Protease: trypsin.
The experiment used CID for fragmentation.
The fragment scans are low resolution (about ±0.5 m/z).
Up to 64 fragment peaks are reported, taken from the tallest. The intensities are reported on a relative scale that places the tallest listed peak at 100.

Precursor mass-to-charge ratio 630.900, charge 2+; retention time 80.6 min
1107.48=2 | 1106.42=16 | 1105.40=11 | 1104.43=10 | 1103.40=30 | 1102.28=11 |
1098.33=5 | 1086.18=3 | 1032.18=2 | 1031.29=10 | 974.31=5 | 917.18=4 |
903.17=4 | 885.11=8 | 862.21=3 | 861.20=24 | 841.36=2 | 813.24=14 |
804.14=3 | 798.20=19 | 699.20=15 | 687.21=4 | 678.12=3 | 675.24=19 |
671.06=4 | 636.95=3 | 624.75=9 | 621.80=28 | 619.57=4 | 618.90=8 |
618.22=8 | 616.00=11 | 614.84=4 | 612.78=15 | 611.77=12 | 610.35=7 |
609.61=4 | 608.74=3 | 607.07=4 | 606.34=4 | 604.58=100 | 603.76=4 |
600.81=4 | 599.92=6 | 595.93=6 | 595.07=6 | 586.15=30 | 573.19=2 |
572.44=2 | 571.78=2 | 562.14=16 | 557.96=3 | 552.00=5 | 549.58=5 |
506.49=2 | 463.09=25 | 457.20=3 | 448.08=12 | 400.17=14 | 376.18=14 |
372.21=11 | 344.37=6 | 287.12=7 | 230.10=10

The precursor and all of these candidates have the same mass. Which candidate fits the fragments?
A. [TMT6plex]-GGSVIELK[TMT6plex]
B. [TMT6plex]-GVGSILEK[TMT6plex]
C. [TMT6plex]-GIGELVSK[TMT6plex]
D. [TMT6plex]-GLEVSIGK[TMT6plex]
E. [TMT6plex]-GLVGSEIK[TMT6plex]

[TMT6plex]-GIGELVSK[TMT6plex] (C). Tally of matched b and y ions: 7 for A, 5 for B, 14 for C, 6 for D and 7 for E.

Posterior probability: 0.99
Peaks accounted for: 586.15 (b4), 621.80 (prec-18^2+), 463.09 (y2), 861.20 (y6), 798.20 (b6), 675.24 (y4), 562.14 (y3), 699.20 (b5), 376.18 (y1), 400.17 (b2), 372.21 (a2), 287.12 (b1), 457.20 (b3), 862.21 (y6 13C)